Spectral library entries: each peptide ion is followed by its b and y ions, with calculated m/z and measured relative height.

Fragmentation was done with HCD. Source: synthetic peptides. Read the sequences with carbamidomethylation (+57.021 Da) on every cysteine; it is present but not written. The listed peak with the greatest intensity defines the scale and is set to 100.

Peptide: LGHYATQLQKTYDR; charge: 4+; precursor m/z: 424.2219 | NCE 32
171.1128 : 1.0 <b2>
175.1190 : 47.0 <y1>
277.6321 : 2.0 <y4++>
290.1459 : 18.0 <y2>
308.1717 : 36.0 <b3>
322.1635 : 3.0 <b6++>
341.6796 : 13.0 <y5++>
386.1928 : 5.0 <b7++>
405.7089 : 7.0 <y6++>
453.2092 : 42.0 <y3>
462.2509 : 19.0 <y7++>
471.2350 : 9.0 <b4>
508.5916 : 5.0 <y12+++>
526.2802 : 5.0 <y8++>
527.5987 : 13.0 <y13+++>
542.2722 : 21.0 <b5>
554.2569 : 100.0 <y4>
576.8040 : 13.0 <y9++>
612.3226 : 14.0 <y10++>
643.3198 : 9.0 <b6>
682.3519 : 76.0 <y5>
693.8542 : 20.0 <y11++>
771.3784 : 9.0 <b7>
810.4105 : 32.0 <y6>
923.4945 : 18.0 <y7>
1051.5531 : 2.0 <y8>

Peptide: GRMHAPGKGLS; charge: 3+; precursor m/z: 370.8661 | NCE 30
106.0499 : 15.0 <y1>
110.0706 : 16.0 <Imm-H>
214.1299 : 11.0 <b2>
219.1339 : 2.0 <y2>
241.6183 : 100.0 <b4++>
277.1368 : 23.0 <b5++>
279.6659 : 47.0 <y6++>
325.6632 : 2.0 <b6++>
345.1703 : 12.0 <b3>
354.1739 : 2.0 <b7++>
404.2504 : 10.0 <y4>
418.2214 : 4.0 <b8++>
446.7321 : 19.0 <b9++>
461.2718 : 18.0 <y5>
482.2292 : 100.0 <b4>
503.2742 : 2.0 <b10++>
553.2664 : 21.0 <b5>
558.3246 : 42.0 <y6>
629.3617 : 3.0 <y7>
707.3406 : 2.0 <b7>

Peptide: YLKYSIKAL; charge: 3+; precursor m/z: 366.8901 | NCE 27
132.1019 : 24.0 <y1>
203.1390 : 20.0 <y2>
266.1787 : 4.0 <y5++>
277.1547 : 9.0 <b2>
331.2340 : 66.0 <y3>
347.7103 : 1.0 <y6++>
405.2496 : 15.0 <b3>
411.7578 : 81.0 <y7++>
444.3181 : 23.0 <y4>
468.2999 : 97.0 <y8++>
484.2842 : 4.0 <b8++>
531.3501 : 37.0 <y5>
568.3130 : 6.0 <b4>
655.3450 : 7.0 <b5>
694.4134 : 100.0 <y6>
768.4291 : 4.0 <b6>
822.5084 : 13.0 <y7>

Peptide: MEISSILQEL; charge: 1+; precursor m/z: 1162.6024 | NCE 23
261.0904 : 3.0 <b2>
261.1445 : 2.0 <y2>
374.1744 : 7.0 <b3>
389.2031 : 11.0 <y3>
461.2065 : 9.0 <b4>
502.2871 : 23.0 <y4>
548.2385 : 19.0 <b5>
615.3712 : 9.0 <y5>
661.3225 : 74.0 <b6>
702.4033 : 11.0 <y6>
774.4066 : 58.0 <b7>
789.4352 : 18.0 <y7>
902.4652 : 63.0 <b8>
1031.5078 : 100.0 <b9>

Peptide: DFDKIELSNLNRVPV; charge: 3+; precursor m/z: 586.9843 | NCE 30
118.0863 : 5.0 <y1>
215.1390 : 100.0 <y2>
263.1026 : 8.0 <b2>
314.2074 : 2.0 <y3>
349.2214 : 1.0 <y6++>
374.6792 : 3.0 <b6++>
378.1296 : 3.0 <b3>
470.3085 : 8.0 <y4>
474.7373 : 3.0 <b8++>
506.2245 : 5.0 <b4>
584.3515 : 41.0 <y5>
588.3008 : 2.0 <b10++>
619.3086 : 8.0 <b5>
697.4355 : 19.0 <y6>
723.3728 : 26.0 <b12++>
748.3512 : 21.0 <b6>
748.9252 : 5.0 <y13++>
772.9070 : 18.0 <b13++>
811.4785 : 16.0 <y7>
822.4594 : 2.0 <y14++>
861.4352 : 9.0 <b7>
898.5105 : 6.0 <y8>
948.4673 : 4.0 <b8>
1011.5945 : 2.0 <y9>
1062.5103 : 4.0 <b9>

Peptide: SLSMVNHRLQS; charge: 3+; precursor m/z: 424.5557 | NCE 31
106.0499 : 17.0 <y1>
201.1234 : 30.0 <b2>
234.1084 : 4.0 <y2>
288.1554 : 2.0 <b3>
320.6799 : 5.0 <y5++>
347.1925 : 2.0 <y3>
377.7014 : 19.0 <y6++>
427.2356 : 26.0 <y7++>
492.7558 : 19.0 <y8++>
503.2936 : 20.0 <y4>
536.2719 : 100.0 <y9++>
583.8086 : 3.0 <b10++>
592.8138 : 7.0 <y10++>
640.3525 : 30.0 <y5>
754.3954 : 57.0 <y6>
853.4639 : 41.0 <y7>
984.5043 : 3.0 <y8>

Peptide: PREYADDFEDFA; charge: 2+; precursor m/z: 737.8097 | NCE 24
237.1234 : 25.0 <y2>
254.1611 : 2.0 <b2>
352.1503 : 4.0 <y3>
383.2037 : 1.0 <b3>
424.1827 : 5.0 <b7++>
481.1929 : 2.0 <y4>
497.7169 : 5.0 <b8++>
546.2671 : 3.0 <b4>
562.2382 : 12.0 <b9++>
617.3042 : 5.0 <b5>
619.7516 : 100.0 <b10++>
628.2613 : 2.0 <y5>
693.2858 : 15.0 <b11++>
732.3311 : 8.0 <b6>
847.3581 : 15.0 <b7>
994.4265 : 9.0 <b8>
1123.4691 : 14.0 <b9>
1238.4960 : 39.0 <b10>

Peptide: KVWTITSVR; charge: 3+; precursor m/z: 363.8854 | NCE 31
175.1190 : 41.0 <y1>
228.1707 : 4.0 <b2>
274.1874 : 11.0 <y2>
361.2194 : 47.0 <y3>
414.2500 : 2.0 <b3>
462.2671 : 100.0 <y4>
515.2977 : 20.0 <b4>
575.3511 : 6.0 <y5>
628.3817 : 1.0 <b5>

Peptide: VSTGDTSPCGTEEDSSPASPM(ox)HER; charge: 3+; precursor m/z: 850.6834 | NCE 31
175.1190 : 14.0 <y1>
187.1077 : 23.0 <b2>
288.1554 : 1.0 <b3>
304.1616 : 9.0 <y2>
386.6740 : 9.0 <y6++>
422.1925 : 2.0 <y7++>
441.2205 : 13.0 <y3>
460.2038 : 6.0 <b5>
470.7189 : 38.0 <y8++>
514.2349 : 7.0 <y9++>
557.7509 : 4.0 <y10++>
561.2515 : 4.0 <b6>
588.2559 : 1.0 <y4>
615.2644 : 2.0 <y11++>
648.2835 : 4.0 <b7>
679.7857 : 2.0 <y12++>
685.3086 : 49.0 <y5>
744.3070 : 4.0 <y13++>
772.3406 : 24.0 <y6>
794.8308 : 2.0 <y14++>
823.3416 : 11.0 <y15++>
843.3777 : 13.0 <y7>
903.3569 : 8.0 <y16++>
905.3669 : 2.0 <b9>
940.4305 : 75.0 <y8>
951.8833 : 100.0 <y17++>
995.3993 : 24.0 <y18++>
1027.4625 : 16.0 <y9>
1045.9231 : 13.0 <y19++>
1103.4366 : 4.0 <y20++>
1114.4946 : 21.0 <y10>
1123.9442 : 4.0 <b22++>
1131.9474 : 13.0 <y21++>
1182.4712 : 9.0 <y22++>
1225.9872 : 6.0 <y23++>
1229.5215 : 10.0 <y11>
1358.5641 : 9.0 <y12>
1487.6067 : 5.0 <y13>
1588.6544 : 3.0 <y14>
1645.6759 : 6.0 <y15>

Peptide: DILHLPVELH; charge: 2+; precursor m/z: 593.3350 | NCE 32
156.0768 : 100.0 <y1>
229.1183 : 26.0 <b2>
269.1608 : 33.0 <y2>
342.2024 : 3.0 <b3>
398.2034 : 11.0 <y3>
422.7374 : 36.0 <y7++>
479.2613 : 72.0 <b4>
497.2718 : 3.0 <y4>
535.8215 : 3.0 <y9++>
592.3453 : 54.0 <b5>
594.3246 : 79.0 <y5>
689.3981 : 13.0 <b6>
707.4086 : 30.0 <y6>
788.4665 : 4.0 <b7>
844.4676 : 18.0 <y7>
917.5091 : 13.0 <b8>
957.5516 : 4.0 <y8>
1030.5931 : 9.0 <b9>

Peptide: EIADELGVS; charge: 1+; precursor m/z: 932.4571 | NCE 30
243.1339 : 50.0 <b2>
314.1711 : 26.0 <b3>
375.2238 : 16.0 <y4>
429.1980 : 100.0 <b4>
558.2406 : 81.0 <b5>
671.3246 : 12.0 <b6>
728.3461 : 37.0 <b7>

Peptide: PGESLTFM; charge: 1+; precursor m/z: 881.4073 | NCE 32
155.0815 : 22.0 <b2>
284.1241 : 100.0 <b3>
297.1267 : 12.0 <y2>
371.1561 : 78.0 <b4>
398.1744 : 4.0 <y3>
484.2402 : 27.0 <b5>
585.2878 : 22.0 <b6>
732.3563 : 10.0 <b7>

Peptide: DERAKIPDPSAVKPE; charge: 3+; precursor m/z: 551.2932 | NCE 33
148.0604 : 2.0 <y1>
187.1077 : 4.0 <y3++>
245.1132 : 99.0 <y2>
300.6586 : 3.0 <b5++>
357.2007 : 29.0 <b6++>
364.2029 : 85.0 <y7++>
373.2082 : 20.0 <y3>
401.1779 : 4.0 <b3>
405.7271 : 35.0 <b7++>
421.7163 : 2.0 <y8++>
463.2405 : 100.0 <b8++>
470.2427 : 21.0 <y9++>
472.2150 : 4.0 <b4>
472.2766 : 5.0 <y4>
511.7669 : 4.0 <b9++>
526.7848 : 3.0 <y10++>
543.3137 : 11.0 <y5>
555.2829 : 4.0 <b10++>
590.8015 : 15.0 <b11++>
600.3100 : 40.0 <b5>
630.3457 : 18.0 <y6>
640.3357 : 13.0 <b12++>
704.3832 : 9.0 <b13++>
713.3940 : 58.0 <b6>
727.3985 : 64.0 <y7>
810.4468 : 5.0 <b7>
842.4254 : 6.0 <y8>
925.4738 : 25.0 <b8>
939.4782 : 6.0 <y9>
1279.6641 : 2.0 <b12>

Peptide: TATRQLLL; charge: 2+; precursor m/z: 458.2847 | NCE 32
132.1019 : 29.0 <y1>
173.0921 : 29.0 <b2>
245.1860 : 17.0 <y2>
279.6534 : 15.0 <b5++>
336.1954 : 8.0 <b6++>
430.2408 : 11.0 <b4>
558.2994 : 45.0 <b5>
671.3835 : 100.0 <b6>
743.4774 : 44.0 <y6>
784.4676 : 37.0 <b7>
814.5145 : 7.0 <y7>